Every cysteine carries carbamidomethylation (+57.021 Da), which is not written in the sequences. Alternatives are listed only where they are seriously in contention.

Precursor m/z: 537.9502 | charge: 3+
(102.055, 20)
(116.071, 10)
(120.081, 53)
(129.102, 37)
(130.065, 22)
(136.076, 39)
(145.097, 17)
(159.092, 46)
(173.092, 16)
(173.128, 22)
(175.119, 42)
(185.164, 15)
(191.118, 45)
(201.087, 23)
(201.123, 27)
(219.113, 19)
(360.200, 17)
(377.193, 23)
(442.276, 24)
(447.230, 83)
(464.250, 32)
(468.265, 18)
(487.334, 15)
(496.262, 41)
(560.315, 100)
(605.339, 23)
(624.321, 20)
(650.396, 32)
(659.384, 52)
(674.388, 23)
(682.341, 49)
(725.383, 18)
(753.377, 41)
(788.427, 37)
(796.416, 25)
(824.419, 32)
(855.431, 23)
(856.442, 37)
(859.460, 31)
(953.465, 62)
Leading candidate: RGPGGAWAAEVISNAR
Confidence in the match: 0.99
Could also be: none
PTMs: none
Precursor mass error: +0.6 ppm
Explained intensity: 63%
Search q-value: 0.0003
Source protein: Serum amyloid A-2 protein (SAA2, P0DJI9)
Location: 65-80
Precursor neutral mass: 1610.829 Da
Residues the ladder does not order: R1-A6, N14-A15
Assignments:
m/z 102.055: immonium E
m/z 159.092: immonium W
m/z 173.092: internal AE-CO
m/z 173.128: internal IS-CO
m/z 175.119: y1
m/z 201.087: internal AE
m/z 201.123: internal IS
m/z 360.200: y3
m/z 377.193: b8++
m/z 447.230: y4
m/z 468.265: a6
m/z 496.262: b6
m/z 560.315: y5
m/z 659.384: y6
m/z 682.341: b7
m/z 725.383: a8
m/z 753.377: b8
m/z 788.427: y7
m/z 796.416: a9
m/z 824.419: b9
m/z 859.460: y8
m/z 953.465: b10

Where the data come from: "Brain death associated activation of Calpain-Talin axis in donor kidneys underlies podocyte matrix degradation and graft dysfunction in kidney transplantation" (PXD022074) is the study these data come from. Sample species: Homo sapiens. Sample conditions: run type: fraction series; material: kidney cortex biopsy, pooled; fraction: gel slice 23. The enzyme used for digestion was trypsin. Instrument | Q Exactive HF.